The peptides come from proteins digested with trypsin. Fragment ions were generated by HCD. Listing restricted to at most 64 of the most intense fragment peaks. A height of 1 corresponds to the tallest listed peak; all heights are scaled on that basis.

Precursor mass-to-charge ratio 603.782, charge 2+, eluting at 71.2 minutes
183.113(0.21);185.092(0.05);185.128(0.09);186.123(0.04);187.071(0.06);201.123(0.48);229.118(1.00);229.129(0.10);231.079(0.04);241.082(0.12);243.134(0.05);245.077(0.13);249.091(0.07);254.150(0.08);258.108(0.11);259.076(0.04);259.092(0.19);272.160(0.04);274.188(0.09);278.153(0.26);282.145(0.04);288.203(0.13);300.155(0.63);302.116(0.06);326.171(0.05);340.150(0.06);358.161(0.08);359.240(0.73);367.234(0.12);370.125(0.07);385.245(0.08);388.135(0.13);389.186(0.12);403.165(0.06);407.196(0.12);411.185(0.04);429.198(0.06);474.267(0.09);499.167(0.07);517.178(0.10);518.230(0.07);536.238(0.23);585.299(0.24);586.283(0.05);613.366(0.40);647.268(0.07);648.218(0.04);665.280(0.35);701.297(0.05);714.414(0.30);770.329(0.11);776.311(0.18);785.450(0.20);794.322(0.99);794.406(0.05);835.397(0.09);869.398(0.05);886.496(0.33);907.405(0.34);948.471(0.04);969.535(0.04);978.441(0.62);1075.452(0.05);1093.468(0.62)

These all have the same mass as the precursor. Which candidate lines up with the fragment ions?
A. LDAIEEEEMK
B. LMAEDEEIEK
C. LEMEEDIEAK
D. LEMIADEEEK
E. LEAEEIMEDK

A, namely LDAIEEEEMK.

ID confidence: secure
Marked peaks:
int(AI): 185.128
int(DA): 187.071
a2: 201.123
b2: 229.118
int(EE-H2O): 241.082
int(IE): 243.134
int(EE): 259.092
a3: 272.160
y2: 278.153
b3-H2O: 282.145
b3: 300.155
int(EEE-H2O): 370.125
int(EEE): 388.135
y3-H2O: 389.186
y3: 407.196
int(DAIE): 429.198
int(EEEE): 517.178
y4-H2O: 518.230
y4: 536.238
y5-H2O: 647.268
y5: 665.280
y6-H2O: 776.311
y6: 794.322
y7: 907.405
y8: 978.441
y9-H2O: 1075.452
y9: 1093.468
Apparently also in the isolation window: ATM(+15.99)TATPVELR/2 at m/z 603.31, with y2 288.203, y5 613.366, y6 714.414, y7 785.450, y8 886.496